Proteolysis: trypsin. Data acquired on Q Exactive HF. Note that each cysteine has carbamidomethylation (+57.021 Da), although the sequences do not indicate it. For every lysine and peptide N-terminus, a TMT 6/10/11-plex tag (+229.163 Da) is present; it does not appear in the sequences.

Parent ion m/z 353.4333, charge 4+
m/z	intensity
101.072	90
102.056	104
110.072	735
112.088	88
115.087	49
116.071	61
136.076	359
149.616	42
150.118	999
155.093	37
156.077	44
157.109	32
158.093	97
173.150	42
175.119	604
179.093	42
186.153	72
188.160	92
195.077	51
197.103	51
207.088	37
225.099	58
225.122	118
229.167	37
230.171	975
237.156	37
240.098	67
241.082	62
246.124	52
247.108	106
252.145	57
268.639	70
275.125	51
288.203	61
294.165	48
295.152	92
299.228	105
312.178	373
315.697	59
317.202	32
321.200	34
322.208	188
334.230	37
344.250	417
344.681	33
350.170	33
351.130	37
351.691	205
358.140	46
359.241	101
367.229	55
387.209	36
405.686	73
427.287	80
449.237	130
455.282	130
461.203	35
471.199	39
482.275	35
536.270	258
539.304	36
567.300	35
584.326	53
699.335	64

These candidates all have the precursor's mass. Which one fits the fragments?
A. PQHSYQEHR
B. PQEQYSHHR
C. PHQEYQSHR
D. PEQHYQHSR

B, peptide PQEQYSHHR. The b and y ion matches total 3 for A, 10 for B, 2 for C and 2 for D.

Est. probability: 99%
Interpreted peaks:
immonium Q 101.072
immonium E 102.056
immonium H 110.072
immonium R-NH3 112.088
immonium Y 136.076
y1-H2O 157.109
y1-NH3 158.093
y1 175.119
internal SH-CO 197.103
internal SH-H2O 207.088
internal SH 225.099
y3++ 225.122
whole tag 230.171
y4++ 268.639
internal HH 275.125
y2-H2O 294.165
y2-NH3 295.152
a1 299.228
y2 312.178
y5++ 350.170
y6-NH3++ 405.686
a2 427.287
y3 449.237
b2 455.282
y4 536.270
b3-NH3 567.300
b3 584.326
y5 699.335